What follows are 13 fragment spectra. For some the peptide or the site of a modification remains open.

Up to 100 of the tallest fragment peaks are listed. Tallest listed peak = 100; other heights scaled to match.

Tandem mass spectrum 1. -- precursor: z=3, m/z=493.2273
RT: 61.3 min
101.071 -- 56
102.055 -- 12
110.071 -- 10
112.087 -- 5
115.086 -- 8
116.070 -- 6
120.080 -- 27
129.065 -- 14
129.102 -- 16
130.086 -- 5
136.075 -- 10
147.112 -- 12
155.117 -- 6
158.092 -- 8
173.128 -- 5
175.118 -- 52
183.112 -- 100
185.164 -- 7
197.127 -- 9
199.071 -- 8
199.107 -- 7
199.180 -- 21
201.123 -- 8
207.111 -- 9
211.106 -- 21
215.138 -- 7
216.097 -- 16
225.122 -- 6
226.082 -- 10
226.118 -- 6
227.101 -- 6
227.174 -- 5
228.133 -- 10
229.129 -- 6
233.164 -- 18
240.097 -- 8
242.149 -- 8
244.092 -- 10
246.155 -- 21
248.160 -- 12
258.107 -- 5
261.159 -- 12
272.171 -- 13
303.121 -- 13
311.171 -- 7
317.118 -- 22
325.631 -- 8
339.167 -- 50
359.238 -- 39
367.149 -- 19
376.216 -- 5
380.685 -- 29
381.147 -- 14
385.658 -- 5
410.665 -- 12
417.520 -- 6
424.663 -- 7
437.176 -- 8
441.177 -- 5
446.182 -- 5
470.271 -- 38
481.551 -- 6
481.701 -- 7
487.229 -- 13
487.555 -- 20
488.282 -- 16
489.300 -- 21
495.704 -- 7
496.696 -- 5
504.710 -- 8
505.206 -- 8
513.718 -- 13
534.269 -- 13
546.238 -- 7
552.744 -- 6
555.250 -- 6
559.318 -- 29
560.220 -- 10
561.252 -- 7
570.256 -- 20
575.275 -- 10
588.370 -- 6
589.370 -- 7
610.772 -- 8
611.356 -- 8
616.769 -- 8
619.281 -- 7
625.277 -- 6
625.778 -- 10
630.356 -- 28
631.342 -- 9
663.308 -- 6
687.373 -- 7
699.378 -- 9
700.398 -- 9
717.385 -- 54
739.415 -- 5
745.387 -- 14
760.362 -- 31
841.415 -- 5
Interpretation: unknown

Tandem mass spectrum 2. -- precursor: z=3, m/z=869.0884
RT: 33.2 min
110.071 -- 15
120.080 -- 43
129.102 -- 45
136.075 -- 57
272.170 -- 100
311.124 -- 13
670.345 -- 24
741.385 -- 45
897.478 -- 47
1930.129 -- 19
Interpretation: KAIAGGYSDEYFAYTAGVAPVSDPR (prob. 60%); or something unlisted (prob. 40%)
What each peak is:
| m/z | ion |
|---|---|
| 120.080 | Imm-F |
| 136.075 | Imm-Y |
| 272.170 | y2 |
| 670.345 | y6 |
| 741.385 | y7 |
| 897.478 | y9 |

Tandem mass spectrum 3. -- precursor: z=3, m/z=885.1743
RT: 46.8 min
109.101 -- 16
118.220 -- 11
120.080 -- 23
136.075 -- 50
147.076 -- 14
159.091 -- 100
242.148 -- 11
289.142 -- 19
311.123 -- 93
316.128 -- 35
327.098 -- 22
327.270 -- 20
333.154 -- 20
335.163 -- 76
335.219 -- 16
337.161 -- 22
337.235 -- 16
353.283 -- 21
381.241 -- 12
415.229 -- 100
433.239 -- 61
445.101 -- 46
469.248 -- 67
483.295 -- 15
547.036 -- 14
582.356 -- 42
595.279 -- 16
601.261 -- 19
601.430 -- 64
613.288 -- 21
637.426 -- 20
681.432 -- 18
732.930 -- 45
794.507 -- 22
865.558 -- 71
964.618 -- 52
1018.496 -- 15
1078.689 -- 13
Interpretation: AGLQLVVIAVLLGYFFSGLFVLWGA (prob. 90%)
Calculated monoisotopic mass: 2652.5084 Da
Intensity explained: 33%
Backbone bonds with an ion: 9 of 24
Residues the ladder does not order: A1-L3, Q4-L5, L11-L22, G24-A25
What each peak is:
| m/z | ion |
|---|---|
| 120.080 | Imm-F |
| 136.075 | Imm-Y |
| 147.076 | y2 |
| 159.091 | Imm-W |
| 242.148 | b3 |
| 333.154 | y3 |
| 483.295 | b5 |
| 582.356 | b6 |
| 681.432 | b7 |
| 794.507 | b8 |
| 865.558 | b9 |
| 964.618 | b10 |

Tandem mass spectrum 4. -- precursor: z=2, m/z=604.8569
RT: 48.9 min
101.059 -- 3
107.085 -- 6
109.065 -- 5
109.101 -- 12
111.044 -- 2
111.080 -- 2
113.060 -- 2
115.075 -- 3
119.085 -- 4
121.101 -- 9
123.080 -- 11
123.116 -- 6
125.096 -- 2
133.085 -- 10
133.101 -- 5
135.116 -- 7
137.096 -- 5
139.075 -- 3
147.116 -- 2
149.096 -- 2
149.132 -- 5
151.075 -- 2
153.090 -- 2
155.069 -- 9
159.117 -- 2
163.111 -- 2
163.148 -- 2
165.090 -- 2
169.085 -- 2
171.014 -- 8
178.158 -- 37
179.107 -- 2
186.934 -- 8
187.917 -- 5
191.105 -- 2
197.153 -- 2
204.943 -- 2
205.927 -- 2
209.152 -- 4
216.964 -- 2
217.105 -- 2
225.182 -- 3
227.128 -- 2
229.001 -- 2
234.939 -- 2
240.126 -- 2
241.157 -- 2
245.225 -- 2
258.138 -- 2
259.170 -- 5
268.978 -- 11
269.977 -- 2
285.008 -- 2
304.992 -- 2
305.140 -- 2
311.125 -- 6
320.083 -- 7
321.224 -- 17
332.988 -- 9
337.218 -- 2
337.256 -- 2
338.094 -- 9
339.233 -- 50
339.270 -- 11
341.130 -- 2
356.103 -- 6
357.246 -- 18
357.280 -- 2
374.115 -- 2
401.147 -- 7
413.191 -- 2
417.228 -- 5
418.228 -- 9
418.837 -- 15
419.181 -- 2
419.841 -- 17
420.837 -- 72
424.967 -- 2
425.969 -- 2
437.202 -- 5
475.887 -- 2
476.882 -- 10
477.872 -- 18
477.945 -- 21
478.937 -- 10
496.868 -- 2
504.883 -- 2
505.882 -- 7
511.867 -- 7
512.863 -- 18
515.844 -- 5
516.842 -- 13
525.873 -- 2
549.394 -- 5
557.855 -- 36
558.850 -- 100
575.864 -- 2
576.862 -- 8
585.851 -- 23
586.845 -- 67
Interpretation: none found

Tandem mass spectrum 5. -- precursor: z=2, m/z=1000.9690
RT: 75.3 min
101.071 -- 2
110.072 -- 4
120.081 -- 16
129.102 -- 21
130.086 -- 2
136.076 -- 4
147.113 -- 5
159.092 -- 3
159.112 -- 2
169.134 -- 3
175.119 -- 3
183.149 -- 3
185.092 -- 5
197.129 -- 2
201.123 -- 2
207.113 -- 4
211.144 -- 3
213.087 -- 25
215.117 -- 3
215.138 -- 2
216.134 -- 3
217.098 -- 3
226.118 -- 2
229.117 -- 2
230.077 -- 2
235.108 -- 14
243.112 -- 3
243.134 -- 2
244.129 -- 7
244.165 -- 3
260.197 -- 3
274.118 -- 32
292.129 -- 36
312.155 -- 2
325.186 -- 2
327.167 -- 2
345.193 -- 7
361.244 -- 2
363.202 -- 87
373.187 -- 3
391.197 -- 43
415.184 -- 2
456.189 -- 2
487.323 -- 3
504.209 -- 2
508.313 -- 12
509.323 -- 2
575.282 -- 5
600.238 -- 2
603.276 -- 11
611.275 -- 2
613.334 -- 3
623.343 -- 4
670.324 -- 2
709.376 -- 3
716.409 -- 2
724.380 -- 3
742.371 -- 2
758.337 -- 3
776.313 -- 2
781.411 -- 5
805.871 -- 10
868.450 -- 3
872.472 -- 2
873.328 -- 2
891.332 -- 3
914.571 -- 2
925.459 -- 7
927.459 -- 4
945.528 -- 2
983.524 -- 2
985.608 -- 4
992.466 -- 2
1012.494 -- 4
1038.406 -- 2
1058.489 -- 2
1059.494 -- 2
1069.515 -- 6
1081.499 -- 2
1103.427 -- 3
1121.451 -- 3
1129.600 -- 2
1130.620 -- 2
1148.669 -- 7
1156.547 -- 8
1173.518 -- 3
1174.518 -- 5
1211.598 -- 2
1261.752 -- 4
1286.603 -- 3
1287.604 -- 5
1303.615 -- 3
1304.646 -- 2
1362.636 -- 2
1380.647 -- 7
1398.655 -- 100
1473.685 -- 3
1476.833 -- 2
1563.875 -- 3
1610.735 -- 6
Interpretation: no confident match

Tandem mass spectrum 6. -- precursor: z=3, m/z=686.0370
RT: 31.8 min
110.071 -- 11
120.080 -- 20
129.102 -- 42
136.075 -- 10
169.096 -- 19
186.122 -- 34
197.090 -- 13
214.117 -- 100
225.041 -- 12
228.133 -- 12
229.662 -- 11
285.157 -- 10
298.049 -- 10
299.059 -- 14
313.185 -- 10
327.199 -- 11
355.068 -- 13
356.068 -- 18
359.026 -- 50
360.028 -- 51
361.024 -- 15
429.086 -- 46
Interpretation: unknown

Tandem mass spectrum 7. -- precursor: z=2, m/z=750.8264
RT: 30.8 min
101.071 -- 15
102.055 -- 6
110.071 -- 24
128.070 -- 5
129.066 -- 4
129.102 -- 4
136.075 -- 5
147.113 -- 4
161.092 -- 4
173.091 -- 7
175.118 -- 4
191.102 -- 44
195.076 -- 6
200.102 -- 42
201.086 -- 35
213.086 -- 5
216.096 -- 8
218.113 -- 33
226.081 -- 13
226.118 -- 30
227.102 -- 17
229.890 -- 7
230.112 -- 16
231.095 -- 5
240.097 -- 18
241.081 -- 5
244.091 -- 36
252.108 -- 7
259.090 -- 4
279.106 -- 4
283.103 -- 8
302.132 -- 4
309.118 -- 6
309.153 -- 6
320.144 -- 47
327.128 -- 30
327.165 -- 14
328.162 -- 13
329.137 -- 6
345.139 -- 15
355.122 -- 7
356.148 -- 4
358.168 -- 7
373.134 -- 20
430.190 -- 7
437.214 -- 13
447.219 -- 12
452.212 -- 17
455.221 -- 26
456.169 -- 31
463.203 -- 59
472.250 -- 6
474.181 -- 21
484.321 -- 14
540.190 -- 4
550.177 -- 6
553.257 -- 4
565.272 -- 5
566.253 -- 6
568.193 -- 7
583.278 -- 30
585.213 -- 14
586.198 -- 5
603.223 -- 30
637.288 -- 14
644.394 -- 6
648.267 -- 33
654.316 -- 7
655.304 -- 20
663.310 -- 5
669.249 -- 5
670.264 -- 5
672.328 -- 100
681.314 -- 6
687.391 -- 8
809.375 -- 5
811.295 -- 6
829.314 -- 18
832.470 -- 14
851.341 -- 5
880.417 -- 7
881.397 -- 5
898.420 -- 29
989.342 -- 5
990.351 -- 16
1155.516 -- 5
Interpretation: ETNEEPEPQTQQA (prob. 98%)
Calculated monoisotopic mass: 1499.6376 Da
Intensity explained: 52%
Backbone bonds with an ion: 7 of 12
Residues the ladder does not order: E1-T2, P6-E7, P8-Q9, T10-Q11, Q12-A13
What each peak is:
| m/z | ion |
|---|---|
| 101.071 | Imm-Q |
| 102.055 | a1 |
| 200.102 | y2-H2O |
| 201.086 | y2-NH3 |
| 213.086 | b2-H2O |
| 218.113 | y2 |
| 231.095 | b2 |
| 309.153 | internal PQT-H2O |
| 327.128 | b3-H2O |
| 327.165 | internal PQT |
| 328.162 | y3-H2O |
| 345.139 | b3 |
| 355.122 | internal NEE-H2O |
| 358.168 | internal QTQ |
| 373.134 | internal NEE |
| 430.190 | y4-NH3 |
| 447.219 | y4 |
| 452.212 | internal PEPQ |
| 455.221 | internal PQTQ |
| 456.169 | b4-H2O |
| 474.181 | b4 |
| 553.257 | internal PEPQT |
| 583.278 | internal PQTQQ |
| 585.213 | b5-H2O |
| 586.198 | b5-NH3 |
| 603.223 | b5 |
| 654.316 | y6-H2O |
| 655.304 | y6-NH3 |
| 672.328 | y6 |
| 681.314 | internal PEPQTQ |
| 829.314 | b7 |
| 880.417 | y8-H2O |
| 881.397 | y8-NH3 |
| 898.420 | y8 |

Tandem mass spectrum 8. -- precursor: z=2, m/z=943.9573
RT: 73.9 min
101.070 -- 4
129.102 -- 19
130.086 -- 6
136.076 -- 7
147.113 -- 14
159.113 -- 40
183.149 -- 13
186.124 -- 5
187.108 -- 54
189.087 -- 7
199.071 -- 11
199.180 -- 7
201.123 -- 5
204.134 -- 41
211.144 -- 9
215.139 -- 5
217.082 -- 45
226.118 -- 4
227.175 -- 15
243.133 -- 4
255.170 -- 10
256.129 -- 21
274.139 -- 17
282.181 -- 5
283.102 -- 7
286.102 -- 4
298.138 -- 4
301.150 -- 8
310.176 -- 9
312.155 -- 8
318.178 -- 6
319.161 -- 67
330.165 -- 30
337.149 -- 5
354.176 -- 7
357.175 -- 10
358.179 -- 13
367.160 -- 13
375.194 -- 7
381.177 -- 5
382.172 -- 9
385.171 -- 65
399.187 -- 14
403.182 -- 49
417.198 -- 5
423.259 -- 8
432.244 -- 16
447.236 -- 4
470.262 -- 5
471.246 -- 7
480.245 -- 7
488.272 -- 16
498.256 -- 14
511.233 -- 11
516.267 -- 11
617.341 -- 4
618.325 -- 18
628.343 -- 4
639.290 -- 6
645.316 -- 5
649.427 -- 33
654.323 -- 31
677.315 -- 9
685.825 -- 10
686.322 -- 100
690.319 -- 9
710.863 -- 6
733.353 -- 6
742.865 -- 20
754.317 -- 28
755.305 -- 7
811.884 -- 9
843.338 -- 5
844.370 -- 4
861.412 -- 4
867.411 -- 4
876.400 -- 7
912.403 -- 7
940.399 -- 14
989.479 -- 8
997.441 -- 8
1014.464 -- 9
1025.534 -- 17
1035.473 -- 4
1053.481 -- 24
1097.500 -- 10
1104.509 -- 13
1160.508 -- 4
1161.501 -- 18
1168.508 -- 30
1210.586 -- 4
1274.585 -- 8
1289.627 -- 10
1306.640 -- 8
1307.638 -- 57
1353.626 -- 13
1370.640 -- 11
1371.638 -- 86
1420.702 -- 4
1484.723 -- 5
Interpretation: none found

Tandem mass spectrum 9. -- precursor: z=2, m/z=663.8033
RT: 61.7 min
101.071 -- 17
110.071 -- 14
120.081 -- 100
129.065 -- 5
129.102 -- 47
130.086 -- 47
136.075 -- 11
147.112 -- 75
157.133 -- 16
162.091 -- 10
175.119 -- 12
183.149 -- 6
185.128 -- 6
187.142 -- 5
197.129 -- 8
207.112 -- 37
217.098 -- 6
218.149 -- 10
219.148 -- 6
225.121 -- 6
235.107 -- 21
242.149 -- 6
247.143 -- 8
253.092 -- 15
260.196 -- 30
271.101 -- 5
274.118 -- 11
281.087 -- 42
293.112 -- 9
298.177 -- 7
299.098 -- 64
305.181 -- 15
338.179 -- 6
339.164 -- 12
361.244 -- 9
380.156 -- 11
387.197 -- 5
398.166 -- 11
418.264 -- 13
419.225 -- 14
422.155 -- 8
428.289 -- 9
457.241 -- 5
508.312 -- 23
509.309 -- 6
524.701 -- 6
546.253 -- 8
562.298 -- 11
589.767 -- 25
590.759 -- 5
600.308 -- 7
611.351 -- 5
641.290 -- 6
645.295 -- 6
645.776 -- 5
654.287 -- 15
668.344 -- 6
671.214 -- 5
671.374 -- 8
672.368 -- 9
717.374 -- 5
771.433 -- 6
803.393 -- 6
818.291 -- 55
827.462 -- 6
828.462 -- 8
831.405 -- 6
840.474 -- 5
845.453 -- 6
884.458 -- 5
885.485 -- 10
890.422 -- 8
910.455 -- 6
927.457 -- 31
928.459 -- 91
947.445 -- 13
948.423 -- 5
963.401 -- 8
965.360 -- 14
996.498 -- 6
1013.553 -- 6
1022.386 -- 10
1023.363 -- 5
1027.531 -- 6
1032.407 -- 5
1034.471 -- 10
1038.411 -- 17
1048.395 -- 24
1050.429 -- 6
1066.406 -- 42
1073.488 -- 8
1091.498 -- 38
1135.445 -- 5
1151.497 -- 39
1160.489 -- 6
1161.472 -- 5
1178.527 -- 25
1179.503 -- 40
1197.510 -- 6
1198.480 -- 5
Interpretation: no reliable match

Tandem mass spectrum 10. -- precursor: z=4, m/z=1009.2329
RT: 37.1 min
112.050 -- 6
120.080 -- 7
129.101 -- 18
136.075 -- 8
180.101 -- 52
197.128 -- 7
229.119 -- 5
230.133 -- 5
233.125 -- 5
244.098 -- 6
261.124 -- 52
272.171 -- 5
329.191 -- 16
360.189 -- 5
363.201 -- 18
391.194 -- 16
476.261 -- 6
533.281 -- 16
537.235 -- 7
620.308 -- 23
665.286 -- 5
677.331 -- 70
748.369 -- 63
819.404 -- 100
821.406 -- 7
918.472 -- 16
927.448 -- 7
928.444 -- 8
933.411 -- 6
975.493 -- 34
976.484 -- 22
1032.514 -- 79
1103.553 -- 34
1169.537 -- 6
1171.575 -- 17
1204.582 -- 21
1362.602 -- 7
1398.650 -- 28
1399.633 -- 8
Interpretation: not identified

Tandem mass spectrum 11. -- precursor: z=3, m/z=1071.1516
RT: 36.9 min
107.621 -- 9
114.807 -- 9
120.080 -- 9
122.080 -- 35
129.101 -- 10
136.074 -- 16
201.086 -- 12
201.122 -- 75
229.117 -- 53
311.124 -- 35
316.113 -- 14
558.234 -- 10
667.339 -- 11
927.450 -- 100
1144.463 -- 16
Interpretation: not identified

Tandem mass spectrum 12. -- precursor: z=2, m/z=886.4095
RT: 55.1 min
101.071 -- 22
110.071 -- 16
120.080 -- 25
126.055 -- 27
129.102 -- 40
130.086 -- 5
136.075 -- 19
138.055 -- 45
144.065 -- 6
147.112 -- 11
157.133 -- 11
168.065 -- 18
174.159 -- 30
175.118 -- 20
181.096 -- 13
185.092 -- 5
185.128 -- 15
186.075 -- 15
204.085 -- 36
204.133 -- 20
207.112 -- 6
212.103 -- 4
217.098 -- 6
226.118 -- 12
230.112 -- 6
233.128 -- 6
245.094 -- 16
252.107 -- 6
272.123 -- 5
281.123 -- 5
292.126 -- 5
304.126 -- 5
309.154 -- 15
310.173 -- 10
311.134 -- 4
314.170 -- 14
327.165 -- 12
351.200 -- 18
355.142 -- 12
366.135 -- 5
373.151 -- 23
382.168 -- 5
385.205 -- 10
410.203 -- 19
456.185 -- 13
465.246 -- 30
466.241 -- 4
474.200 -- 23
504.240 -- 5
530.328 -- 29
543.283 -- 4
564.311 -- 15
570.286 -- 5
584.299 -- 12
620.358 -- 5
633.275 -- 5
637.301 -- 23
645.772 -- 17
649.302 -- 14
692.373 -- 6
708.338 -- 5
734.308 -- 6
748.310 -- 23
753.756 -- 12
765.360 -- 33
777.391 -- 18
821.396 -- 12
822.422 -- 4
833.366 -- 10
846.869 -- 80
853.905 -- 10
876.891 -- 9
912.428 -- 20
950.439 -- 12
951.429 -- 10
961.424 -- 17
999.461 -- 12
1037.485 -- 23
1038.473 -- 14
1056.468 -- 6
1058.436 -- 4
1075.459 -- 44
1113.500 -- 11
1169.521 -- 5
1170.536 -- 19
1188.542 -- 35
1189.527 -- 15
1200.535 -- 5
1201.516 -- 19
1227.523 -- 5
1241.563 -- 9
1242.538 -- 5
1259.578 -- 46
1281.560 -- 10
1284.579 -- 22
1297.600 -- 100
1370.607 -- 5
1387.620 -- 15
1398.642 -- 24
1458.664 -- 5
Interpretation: no peptide assigned

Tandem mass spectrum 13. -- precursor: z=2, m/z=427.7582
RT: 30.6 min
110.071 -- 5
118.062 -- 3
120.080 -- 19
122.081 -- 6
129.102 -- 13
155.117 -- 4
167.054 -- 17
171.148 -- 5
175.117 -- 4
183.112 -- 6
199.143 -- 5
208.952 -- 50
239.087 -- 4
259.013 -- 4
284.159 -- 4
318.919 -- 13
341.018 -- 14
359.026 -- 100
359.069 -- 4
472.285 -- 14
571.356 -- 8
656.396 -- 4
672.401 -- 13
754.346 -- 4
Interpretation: none found

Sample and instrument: The biological source of the sample is Vibrio cholerae O1 biovar El Tor str. N16961. Conditions of this sample: material: cell lysate immunoprecipitate; genotype: wild type with empty vector control; treatment: anti-FLAG pull-down; medium: LB; time: mid-log phase. enzyme=trypsin. Measured on Q Exactive Plus (HCD).